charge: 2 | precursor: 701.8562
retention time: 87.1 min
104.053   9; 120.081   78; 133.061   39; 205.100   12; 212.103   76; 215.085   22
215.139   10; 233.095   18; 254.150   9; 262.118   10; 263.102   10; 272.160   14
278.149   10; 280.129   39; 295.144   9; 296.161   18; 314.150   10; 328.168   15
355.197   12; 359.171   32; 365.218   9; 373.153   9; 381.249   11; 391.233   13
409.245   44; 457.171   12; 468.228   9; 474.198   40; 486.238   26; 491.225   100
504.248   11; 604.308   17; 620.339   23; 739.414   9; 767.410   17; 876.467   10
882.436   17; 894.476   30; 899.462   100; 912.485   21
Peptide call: MTLGTPPTLPNFN
Assignment confidence: very high
Precursor mass error: +1.1 ppm
Cleavages seen: 6 of 12
Measured neutral mass: 1401.698 Da
Ion assignments: 133.061 y1, 280.129 y2, 491.225 y4, 604.308 y5, 899.462 y8, 233.095 b2, 504.248 b5, 912.485 b9, 262.118 y2-H2O, 263.102 y2-NH3, 474.198 y4-NH3, 882.436 y8-NH3, 215.085 b2-H2O, 328.168 b3-H2O, 486.238 b5-H2O, 894.476 b9-H2O, 205.100 a2, 212.103 internal PN, 215.139 internal TL, 254.150 internal TLG-H2O, 272.160 internal TLG, 278.149 internal TPP-H2O, 296.161 internal TPP, 359.171 internal PNF, 409.245 internal PPTL, 620.339 internal PPTLPN, 104.053 immonium M, 120.081 immonium F

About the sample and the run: Species of origin: Homo sapiens. Precursors were fragmented using HCD.